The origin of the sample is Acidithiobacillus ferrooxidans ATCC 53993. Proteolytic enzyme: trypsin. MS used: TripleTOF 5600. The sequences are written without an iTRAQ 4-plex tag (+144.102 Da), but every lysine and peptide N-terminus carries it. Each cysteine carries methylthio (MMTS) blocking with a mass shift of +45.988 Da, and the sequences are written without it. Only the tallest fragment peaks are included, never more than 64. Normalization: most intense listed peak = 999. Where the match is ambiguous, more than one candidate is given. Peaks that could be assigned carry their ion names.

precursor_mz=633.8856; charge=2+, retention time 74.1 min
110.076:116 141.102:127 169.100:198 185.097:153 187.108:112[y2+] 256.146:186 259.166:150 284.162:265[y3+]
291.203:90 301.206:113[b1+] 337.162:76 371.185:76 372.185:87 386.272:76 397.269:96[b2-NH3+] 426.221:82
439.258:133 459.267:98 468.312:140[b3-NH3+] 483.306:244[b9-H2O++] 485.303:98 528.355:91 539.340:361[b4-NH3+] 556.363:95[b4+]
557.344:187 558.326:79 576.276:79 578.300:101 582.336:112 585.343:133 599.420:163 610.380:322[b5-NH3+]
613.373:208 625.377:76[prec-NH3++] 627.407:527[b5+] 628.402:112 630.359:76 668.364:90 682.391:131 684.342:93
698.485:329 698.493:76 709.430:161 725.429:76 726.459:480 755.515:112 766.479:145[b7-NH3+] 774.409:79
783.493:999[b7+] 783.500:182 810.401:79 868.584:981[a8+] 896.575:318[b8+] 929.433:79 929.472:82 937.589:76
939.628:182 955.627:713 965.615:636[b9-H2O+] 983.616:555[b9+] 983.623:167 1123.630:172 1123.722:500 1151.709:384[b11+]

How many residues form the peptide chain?
12 residues long.

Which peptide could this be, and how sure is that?
RIAAAVGISPAP
Conf.: 99%

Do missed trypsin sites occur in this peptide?
Yes, 1; the enzyme did not cut after R1.

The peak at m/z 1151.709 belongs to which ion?
The peak at m/z 1151.709 comes from b11+, that is, the first 11 residues (RIAAAVGISPA), charge 1+.

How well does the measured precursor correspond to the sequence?
Compared with the calculated m/z (633.8862), the error amounts to -0.9 ppm.